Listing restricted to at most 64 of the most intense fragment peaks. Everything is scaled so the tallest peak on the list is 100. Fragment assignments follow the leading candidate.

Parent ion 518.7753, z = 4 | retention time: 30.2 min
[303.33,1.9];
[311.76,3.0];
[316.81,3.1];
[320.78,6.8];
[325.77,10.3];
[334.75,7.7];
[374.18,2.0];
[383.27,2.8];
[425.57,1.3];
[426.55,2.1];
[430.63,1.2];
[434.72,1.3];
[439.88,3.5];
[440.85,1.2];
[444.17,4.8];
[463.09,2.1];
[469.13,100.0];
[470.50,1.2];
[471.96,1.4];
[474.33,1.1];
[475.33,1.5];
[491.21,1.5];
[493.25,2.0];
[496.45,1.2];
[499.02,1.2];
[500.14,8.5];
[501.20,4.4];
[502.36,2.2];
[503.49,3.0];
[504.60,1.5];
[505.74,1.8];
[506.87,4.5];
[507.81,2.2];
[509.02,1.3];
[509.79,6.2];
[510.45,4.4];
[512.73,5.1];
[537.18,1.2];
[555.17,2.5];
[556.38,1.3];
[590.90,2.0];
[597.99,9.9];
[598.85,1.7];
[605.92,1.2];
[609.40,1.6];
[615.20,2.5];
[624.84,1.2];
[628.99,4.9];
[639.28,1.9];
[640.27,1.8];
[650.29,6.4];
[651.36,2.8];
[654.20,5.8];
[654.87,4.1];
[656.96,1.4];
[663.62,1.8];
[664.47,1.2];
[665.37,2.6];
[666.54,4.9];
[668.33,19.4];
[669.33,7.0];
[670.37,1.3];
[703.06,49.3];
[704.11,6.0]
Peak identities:
- 325.77: b_6-H2O++
- 469.13: y_13+++
- 555.17: b_5
- 597.99: y_11++
- 668.33: b_6
- 669.33: b_6 13C
- 703.06: y_13++
First choice: TQHTSLPLSKAPENEHLLG
Estimated confidence: very strong, 99%
Modified residues: none; Calculated monoisotopic mass: 2071.0698 Da; Precursor error: +1.1 ppm; Residues the ladder does not order: T1-S5, P7-L8, S9-G19

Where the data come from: Recorded for this sample: run type: standard; material: synthetic tryptic peptide pool. Recorded with CID fragmentation (instrument: Orbitrap Fusion ETD). Fragments were measured at unit resolution, so match them within 0.5 m/z. The sample consists of synthetic peptides.